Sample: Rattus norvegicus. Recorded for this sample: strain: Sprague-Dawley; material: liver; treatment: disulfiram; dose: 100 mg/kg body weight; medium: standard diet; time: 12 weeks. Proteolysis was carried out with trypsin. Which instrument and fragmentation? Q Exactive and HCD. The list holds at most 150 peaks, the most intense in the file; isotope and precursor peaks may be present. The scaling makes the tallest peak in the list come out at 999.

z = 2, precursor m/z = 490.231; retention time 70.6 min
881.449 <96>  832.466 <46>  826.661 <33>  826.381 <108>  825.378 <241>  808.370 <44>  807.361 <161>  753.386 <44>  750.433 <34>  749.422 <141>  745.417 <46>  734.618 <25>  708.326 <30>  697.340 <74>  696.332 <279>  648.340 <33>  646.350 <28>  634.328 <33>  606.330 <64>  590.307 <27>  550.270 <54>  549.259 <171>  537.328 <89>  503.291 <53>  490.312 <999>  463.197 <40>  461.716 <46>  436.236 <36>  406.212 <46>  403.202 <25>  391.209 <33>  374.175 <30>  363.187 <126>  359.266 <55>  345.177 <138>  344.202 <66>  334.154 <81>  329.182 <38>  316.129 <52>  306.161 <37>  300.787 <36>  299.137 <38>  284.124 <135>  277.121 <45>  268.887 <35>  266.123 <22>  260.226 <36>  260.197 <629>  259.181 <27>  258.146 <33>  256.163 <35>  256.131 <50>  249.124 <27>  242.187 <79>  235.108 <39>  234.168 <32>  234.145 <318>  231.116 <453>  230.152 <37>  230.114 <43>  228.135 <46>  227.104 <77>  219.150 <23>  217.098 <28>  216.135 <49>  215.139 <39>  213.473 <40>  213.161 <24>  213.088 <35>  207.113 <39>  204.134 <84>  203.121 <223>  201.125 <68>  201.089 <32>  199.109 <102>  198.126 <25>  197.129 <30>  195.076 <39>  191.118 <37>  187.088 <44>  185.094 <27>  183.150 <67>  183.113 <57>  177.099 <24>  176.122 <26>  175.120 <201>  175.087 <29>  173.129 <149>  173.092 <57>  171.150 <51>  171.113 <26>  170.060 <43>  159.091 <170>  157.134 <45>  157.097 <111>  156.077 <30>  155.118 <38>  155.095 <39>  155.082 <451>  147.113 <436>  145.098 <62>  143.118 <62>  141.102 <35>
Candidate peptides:
  GPEFWESK	secure, 99%
Formula: C46H62N10O14
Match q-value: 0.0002
Organism: Rattus norvegicus
Precursor neutral mass: 978.447 Da
Order taken from the database: F4-W5
Peak assignments:
147.113 → y1
155.082 → b2
159.091 → imm. W
216.135 → y2-H2O
234.145 → y2
256.131 → a3
284.124 → b3
345.177 → y3-H2O
363.187 → y3
461.716 → y7²⁺
463.197 → int. EFW
696.332 → y5
697.340 → y5+i
807.361 → y6-H2O
808.370 → y6-H2O+i
825.378 → y6
826.381 → y6+i